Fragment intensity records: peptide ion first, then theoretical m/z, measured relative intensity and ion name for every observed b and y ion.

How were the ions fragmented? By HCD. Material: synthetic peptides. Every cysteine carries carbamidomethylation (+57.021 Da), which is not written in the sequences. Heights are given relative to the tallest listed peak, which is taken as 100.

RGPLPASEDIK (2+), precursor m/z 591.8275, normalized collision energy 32
147.113 30 y1
260.197 39 y2
375.224 4 y3
424.267 14 b4
462.233 2 b9++
591.298 11 y5
679.389 4 b7
759.388 5 y7
808.431 7 b8
923.458 100 b9
1026.547 1 y10
1036.542 12 b10

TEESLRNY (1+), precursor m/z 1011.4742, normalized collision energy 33
231.098 62 b2
296.124 17 y2
360.140 29 b3
447.172 49 b4
452.225 16 y3
560.256 18 b5
565.309 15 y4
652.341 100 y5
716.357 85 b6
781.384 96 y6
830.400 60 b7

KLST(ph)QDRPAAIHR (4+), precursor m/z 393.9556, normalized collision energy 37
156.593 15 y2++
175.119 100 y1
213.135 4 y3++
242.186 6 b2
312.178 100 y2
332.698 7 y6++
410.749 33 y7++
425.262 28 y3
468.262 26 y8++
496.299 18 y4
532.291 28 y9++
567.336 13 y5
664.389 40 y6

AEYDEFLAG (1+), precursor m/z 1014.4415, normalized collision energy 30
147.076 5 y2
201.087 100 b2
260.160 7 y3
364.150 37 b3
479.177 74 b4
608.220 62 b5
755.288 49 b6
868.372 12 b7
939.409 4 b8

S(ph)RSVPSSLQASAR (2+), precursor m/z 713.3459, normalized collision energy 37
175.119 24 y1
246.156 2 y2
404.225 6 y4
458.746 14 y9++
532.284 4 y5
629.847 78 y12++
645.368 5 y6
732.400 6 y7
819.432 9 y8
916.485 100 y9
1015.553 17 y10
1102.585 36 y11

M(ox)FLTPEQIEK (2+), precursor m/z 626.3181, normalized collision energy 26
147.113 16 y1
276.155 7 y2
295.111 61 b2
389.239 4 y3
408.195 56 b3
509.243 19 b4
517.298 5 y4
646.341 3 y5
743.393 100 y6
844.441 99 y7
863.397 3 b7
957.525 72 y8
976.481 3 b8
1104.594 11 y9

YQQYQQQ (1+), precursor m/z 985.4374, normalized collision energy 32
147.076 25 y1
275.135 17 y2
292.129 100 b2
420.188 88 b3
583.251 23 b4

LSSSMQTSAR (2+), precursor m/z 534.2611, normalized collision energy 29
175.119 5 y1
201.123 31 b2
246.156 4 y2
333.188 10 y3
347.171 6 y6++
390.687 3 y7++
434.236 25 y4
477.719 2 y9++
506.228 2 b5
562.294 52 y5
693.335 30 y6
780.367 37 y7
867.399 100 y8
954.431 61 y9

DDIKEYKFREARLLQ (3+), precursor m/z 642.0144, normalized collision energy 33
147.076 19 y1
231.061 20 b2
260.160 3 y2
344.145 3 b3
443.267 2 y7++
516.801 7 y8++
580.849 8 y9++
600.383 6 y5
601.283 3 b5
662.380 40 y10++
726.902 100 y11++
729.425 4 y6
790.949 84 y12++
847.491 10 y13++

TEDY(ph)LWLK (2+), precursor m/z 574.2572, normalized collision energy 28
147.113 14 y1
231.098 25 b2
260.197 13 y2
346.124 4 b3
446.276 15 y3
459.212 1 y6++
523.733 3 y7++
559.360 7 y4
589.154 3 b4
702.238 2 b5
802.390 14 y5
888.318 2 b6
917.417 100 y6
1001.402 1 b7
1046.459 8 y7

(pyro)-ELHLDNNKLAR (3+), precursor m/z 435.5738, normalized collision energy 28
175.119 15 y1
180.124 1 y3++
225.123 2 b2
244.171 7 y4++
246.156 40 y2
301.193 7 y5++
358.214 23 y6++
359.240 100 y3
362.182 56 b3
415.728 27 y7++
472.270 46 y8++
475.266 13 b4
487.335 21 y4
530.283 2 b9++
540.799 14 y9++
590.293 26 b5
601.378 4 y5
704.336 13 b6
715.421 2 y6
818.379 10 b7
830.448 3 y7
946.474 1 b8

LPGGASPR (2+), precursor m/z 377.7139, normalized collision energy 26
211.144 3 b2
321.172 100 y7++
359.204 2 y3
430.241 1 y4
487.262 6 y5
544.284 35 y6
641.337 10 y7